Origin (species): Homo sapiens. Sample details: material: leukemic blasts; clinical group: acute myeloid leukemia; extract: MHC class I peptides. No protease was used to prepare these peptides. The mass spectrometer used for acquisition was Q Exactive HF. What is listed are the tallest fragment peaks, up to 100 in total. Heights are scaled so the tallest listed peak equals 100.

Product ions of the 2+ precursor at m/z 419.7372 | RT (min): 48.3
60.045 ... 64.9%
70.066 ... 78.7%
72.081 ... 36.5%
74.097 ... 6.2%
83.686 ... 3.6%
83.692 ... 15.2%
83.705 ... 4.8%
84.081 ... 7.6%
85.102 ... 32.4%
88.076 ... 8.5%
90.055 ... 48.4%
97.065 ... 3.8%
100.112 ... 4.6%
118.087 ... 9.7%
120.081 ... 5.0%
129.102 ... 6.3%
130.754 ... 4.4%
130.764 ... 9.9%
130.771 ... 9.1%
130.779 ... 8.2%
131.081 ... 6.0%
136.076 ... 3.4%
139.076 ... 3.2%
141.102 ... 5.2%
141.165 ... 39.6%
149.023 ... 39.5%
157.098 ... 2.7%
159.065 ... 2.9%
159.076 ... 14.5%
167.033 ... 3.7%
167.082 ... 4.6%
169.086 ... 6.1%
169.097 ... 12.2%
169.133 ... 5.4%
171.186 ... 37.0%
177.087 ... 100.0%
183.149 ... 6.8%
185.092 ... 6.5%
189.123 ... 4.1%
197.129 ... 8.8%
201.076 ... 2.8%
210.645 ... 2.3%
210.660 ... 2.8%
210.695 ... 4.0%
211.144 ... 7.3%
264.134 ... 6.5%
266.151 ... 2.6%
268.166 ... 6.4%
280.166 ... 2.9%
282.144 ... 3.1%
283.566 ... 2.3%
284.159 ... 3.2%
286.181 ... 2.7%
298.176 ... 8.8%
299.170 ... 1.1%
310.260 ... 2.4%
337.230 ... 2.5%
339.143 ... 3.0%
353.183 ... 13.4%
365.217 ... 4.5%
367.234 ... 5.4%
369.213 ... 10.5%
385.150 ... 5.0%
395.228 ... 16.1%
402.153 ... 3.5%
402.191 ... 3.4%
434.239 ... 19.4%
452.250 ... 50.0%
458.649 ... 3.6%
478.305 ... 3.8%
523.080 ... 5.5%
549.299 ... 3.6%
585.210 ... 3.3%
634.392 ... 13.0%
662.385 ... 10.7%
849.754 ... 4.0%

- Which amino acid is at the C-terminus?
  That is alanine (A).

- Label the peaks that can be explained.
  177.087 [y2+]; 70.066 [immonium P]; 60.045 [immonium S]; 452.250 [b5+]; 90.055 [y1+]; 72.081 [immonium V]; 434.239 [b5-H2O+]; 395.228 [int. PSPL]; 159.076 [y2-H2O+]; 353.183 [int. PAPS]; 634.392 [a7+]; 169.097 [int. PA]; 662.385 [b7+]; 369.213 [y4-H2O+]; 298.176 [int. SPL]; 197.129 [b2+]; 211.144 [int. PL]; 183.149 [int. PL-CO]; 185.092 [int. PS]; 264.134 [int. PSP-H2O]; 268.166 [b3+]; 169.133 [a2+]; 141.102 [int. PA-CO]; 167.082 [int. PS-H2O]; 365.217 [b4+]; 549.299 [b6+]; 282.144 [int. PSP]; 280.166 [int. SPL-H2O]; 157.098 [int. PS-CO]; 266.151 [int. PAP]

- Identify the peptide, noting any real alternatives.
  VPAPSPLSA
Probability correct: 0.99

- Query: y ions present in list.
  y1 and y2.